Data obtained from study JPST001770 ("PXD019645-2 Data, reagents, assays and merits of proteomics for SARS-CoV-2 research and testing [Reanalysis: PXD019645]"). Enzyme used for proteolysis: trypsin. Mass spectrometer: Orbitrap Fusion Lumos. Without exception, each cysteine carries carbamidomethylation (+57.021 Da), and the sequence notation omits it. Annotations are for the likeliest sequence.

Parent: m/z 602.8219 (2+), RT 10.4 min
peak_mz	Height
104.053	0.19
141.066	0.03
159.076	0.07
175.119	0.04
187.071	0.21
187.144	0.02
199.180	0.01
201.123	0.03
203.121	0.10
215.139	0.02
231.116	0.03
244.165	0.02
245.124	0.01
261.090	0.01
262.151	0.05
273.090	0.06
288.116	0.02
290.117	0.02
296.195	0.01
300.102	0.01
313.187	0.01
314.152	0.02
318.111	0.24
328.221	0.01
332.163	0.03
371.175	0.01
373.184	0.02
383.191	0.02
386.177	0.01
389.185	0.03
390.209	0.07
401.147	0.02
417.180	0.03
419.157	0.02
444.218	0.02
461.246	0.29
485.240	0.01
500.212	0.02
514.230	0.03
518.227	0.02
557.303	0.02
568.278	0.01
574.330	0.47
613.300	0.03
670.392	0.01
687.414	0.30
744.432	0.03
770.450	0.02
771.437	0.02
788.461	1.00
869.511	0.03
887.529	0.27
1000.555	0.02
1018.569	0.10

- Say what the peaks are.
  175.12 (y1), 262.15 (y2), 390.21 (y3), 461.25 (y4), 574.33 (y5), 687.41 (y6), 788.46 (y7), 887.53 (y8), 1018.57 (y9), 187.07 (b2), 318.11 (b3), 417.18 (b4), 518.23 (b5), 245.12 (y2-NH3), 373.18 (y3-NH3), 444.22 (y4-NH3), 557.30 (y5-NH3), 670.39 (y6-NH3), 770.45 (y7-H2O), 771.44 (y7-NH3), 869.51 (y8-H2O), 1000.56 (y9-H2O), 300.10 (b3-H2O), 500.21 (b5-H2O), 613.30 (b6-H2O), 159.08 (a2), 290.12 (a3), 389.19 (a4), 187.14 (int. TI-CO), 201.12 (int. VT), 203.12 (int. MV-CO), 215.14 (int. TI), 231.12 (int. MV), 261.09 (int. EM), 313.19 (int. LAQ), 314.15 (int. MVT-H2O), 328.22 (int. TIL), 332.16 (int. MVT), 104.05 (immonium M)

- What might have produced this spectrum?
  * GEMVTILAQSR | confident, 99%

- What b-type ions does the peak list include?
  b2, b3, b4 and b5.